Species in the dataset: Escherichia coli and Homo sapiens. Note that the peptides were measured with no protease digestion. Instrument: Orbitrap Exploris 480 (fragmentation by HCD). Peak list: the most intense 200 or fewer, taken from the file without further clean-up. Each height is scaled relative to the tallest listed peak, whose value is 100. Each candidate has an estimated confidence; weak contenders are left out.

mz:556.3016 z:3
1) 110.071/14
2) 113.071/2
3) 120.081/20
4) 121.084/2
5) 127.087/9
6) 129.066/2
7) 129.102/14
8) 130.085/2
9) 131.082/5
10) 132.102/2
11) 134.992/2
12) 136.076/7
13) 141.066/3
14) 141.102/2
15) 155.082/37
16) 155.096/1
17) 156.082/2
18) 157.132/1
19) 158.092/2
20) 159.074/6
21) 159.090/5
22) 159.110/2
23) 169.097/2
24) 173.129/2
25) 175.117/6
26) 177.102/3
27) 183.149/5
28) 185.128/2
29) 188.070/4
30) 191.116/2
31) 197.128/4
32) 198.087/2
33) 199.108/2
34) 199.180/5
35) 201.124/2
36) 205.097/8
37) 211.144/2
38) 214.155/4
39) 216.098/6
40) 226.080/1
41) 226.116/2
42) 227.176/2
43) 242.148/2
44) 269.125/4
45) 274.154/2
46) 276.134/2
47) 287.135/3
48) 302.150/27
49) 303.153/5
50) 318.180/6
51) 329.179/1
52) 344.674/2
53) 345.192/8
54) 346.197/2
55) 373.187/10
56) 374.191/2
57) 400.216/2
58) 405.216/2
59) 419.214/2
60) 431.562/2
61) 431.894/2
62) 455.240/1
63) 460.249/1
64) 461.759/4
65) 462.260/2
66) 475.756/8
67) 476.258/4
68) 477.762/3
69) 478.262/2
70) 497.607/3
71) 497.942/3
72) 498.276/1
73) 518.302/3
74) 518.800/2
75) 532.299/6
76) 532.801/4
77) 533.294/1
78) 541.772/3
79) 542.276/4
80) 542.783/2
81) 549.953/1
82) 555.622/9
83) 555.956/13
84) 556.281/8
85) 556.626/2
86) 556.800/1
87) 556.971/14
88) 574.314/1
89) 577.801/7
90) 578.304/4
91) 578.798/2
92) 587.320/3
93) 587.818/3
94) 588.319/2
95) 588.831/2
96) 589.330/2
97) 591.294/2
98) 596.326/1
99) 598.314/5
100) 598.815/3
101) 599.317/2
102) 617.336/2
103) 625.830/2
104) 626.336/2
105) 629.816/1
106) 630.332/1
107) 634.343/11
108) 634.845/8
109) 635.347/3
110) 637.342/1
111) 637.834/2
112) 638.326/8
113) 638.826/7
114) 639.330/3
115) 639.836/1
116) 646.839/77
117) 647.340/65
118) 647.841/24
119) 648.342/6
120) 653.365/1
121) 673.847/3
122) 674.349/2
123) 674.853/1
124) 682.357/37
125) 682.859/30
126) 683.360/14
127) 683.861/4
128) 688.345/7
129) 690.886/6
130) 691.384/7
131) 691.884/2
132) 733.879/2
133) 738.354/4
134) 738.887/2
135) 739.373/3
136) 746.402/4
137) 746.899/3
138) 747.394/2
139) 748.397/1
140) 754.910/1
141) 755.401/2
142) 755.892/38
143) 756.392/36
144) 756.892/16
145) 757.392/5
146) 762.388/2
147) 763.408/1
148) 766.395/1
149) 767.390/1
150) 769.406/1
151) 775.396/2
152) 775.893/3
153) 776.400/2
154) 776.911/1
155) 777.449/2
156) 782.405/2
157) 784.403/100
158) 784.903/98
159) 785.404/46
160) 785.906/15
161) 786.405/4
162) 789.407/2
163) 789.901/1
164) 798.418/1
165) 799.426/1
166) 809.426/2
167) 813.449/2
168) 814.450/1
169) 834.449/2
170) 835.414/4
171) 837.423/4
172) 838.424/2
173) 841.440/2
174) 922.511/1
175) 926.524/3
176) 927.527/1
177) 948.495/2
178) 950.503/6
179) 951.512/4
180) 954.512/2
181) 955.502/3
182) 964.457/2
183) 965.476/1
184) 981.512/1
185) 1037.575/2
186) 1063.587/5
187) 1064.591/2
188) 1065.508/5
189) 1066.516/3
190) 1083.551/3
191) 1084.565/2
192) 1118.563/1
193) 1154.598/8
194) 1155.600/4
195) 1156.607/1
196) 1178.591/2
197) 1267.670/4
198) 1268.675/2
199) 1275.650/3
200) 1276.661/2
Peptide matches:
- ASQIIAEIRETHLW - firm
Modified residues: none; Molecular formula: C75H119N21O22; Monoisotopic mass: 1665.8839 Da; Matched intensity: 13%; Cleavages seen: 11 of 13; Protein match: Dynamin-1-like protein (DNM1L, O00429); Organism: Homo sapiens; Order not fixed by the main ion series: R9-T11
Annotation: 205.097 y1 +W, 318.180 y2 +L, 455.240 y3 +H, 841.440 y6 +RET, 954.512 y7 +I, 477.762 y7^2, 1083.551 y8 +E, 542.276 y8^2, 1154.598 y9 +A, 577.801 y9^2, 1267.670 y10 +I, 634.343 y10^2, 690.886 y11^2 +I, 754.910 y12^2 +Q, 798.418 y13^2 +S, 159.074 b2 +AS, 287.135 b3 +Q, 400.216 b4 +I, 625.830 y10-17^2, 746.402 y12-17^2, 141.066 b2-18, 269.125 b3-18, 598.314 b11-17^2, 131.082 a2, 110.071 imm. H, 159.090 imm. W, 478.262 y7^2 13C, 542.783 y8^2 13C, 578.304 y9^2 13C, 598.815 b11-17^2 13C, 599.317 b11-17^2 13C2, 626.336 y10-17^2 13C, 634.845 y10^2 13C, 635.347 y10^2 13C2, 691.384 y11^2 13C, 691.884 y11^2 13C2, 746.899 y12-17^2 13C, 747.394 y12-17^2 13C2, 1155.600 y9 13C, 1156.607 y9 13C2, 1268.675 y10 13C
Likely co-fragmented peptide: TTDFQKIFPMGDRL (3+), giving 132.102 y1, 460.249 y4, 591.294 y5, 688.345 y6, 835.414 y7, 948.495 y8